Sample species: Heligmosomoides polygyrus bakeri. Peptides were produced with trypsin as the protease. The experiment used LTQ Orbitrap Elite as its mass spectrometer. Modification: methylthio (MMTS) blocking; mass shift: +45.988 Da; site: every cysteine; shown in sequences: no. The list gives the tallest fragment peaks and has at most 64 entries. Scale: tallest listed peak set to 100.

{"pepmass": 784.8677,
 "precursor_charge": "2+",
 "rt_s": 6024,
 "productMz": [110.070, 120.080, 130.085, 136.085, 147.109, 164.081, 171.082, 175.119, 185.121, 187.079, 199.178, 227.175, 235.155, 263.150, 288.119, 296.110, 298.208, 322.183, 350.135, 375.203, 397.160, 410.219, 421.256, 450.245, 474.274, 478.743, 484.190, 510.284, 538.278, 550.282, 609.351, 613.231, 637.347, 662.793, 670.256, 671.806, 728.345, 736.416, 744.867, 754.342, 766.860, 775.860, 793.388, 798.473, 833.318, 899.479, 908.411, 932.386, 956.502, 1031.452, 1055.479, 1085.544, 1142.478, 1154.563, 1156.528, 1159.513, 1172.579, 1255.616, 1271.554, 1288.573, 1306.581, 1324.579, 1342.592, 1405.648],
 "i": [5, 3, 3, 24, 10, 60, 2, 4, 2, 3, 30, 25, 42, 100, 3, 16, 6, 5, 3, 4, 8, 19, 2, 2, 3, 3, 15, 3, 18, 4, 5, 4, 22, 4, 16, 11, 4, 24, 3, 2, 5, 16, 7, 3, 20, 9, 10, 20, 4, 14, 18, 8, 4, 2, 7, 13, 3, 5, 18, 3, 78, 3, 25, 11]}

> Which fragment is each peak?
| m/z | ion |
|---|---|
| 296.110 | y2 |
| 397.160 | y3 |
| 484.190 | y4 |
| 613.231 | y5 |
| 670.256 | y6 |
| 833.318 | y7 |
| 932.386 | y8 |
| 1031.452 | y9 |
| 1159.513 | y10 |
| 1306.581 | y11 |
| 1405.648 | y12 |
| 164.081 | b1 |
| 263.150 | b2 |
| 410.219 | b3 |
| 538.278 | b4 |
| 637.347 | b5 |
| 736.416 | b6 |
| 899.479 | b7 |
| 450.245 | b7++ |
| 956.502 | b8 |
| 1085.544 | b9 |
| 1172.579 | b10 |
| 130.085 | y1-NH3 |
| 1142.478 | y10-NH3 |
| 1288.573 | y11-H2O |
| 1154.563 | b10-H2O |
| 1255.616 | b11-H2O |
| 136.085 | a1 |
| 235.155 | a2 |
| 510.284 | a4 |
| 609.351 | a5 |
| 775.860 | p-H2O++ |
| 350.135 | int(YGE) |
| 375.203 | int(VFQ) |
| 474.274 | int(VFQV) |
| 110.070 | H immonium |
| 120.080 | F immonium |

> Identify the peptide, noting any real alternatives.
(+26.02)-HVFQVVYGESTCK - 0.85

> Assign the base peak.
m/z 263.150 is b2: the first 2 residues (HV), charge 1+.

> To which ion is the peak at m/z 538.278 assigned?
The peak at m/z 538.278 is b4: the first 4 residues (HVFQ), charge 1+.